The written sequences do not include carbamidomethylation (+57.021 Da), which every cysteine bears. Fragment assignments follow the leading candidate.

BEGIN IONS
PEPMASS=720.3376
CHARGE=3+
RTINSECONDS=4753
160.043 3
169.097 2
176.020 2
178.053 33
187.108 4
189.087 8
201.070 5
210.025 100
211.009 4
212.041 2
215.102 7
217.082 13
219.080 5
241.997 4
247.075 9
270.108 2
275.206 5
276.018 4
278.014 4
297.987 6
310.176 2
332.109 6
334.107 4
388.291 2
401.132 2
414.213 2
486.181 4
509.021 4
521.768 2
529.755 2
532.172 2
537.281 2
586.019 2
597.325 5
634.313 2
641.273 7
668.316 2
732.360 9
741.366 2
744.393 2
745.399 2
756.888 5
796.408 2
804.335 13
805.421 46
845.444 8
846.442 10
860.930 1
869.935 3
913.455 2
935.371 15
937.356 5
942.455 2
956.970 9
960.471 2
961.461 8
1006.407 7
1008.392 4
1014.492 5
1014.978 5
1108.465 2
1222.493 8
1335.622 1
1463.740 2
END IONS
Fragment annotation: 805.421 is y13(2+) | 247.075 is b2 | 956.970 is y16(2+) | 756.888 is y12(2+) | 275.206 is y2 | 219.080 is a2 | 1014.492 is y17(2+) | 334.107 is b3 | 869.935 is y14(2+) | 913.455 is y15(2+) | 532.172 is b5-H2O | 388.291 is y3 | 796.408 is y13-H2O(2+) | 860.930 is y14-H2O(2+)
Hits:
1) MDSSEPPYSEARYEEIKK (90%)
Precursor error: +1.0 ppm
Bond coverage: 8 of 17
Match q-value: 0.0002
Taxon: Drosophila melanogaster
Observed mass: 2157.991 Da
Residues the ladder does not order: P7-E15

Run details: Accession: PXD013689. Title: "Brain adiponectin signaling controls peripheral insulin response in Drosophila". Biological source: Drosophila melanogaster. Sample details: material: whole larvae lysate; extract: anti-Myc immunoprecipitation. Proteins were cut into peptides with trypsin. The spectra were recorded on Q Exactive.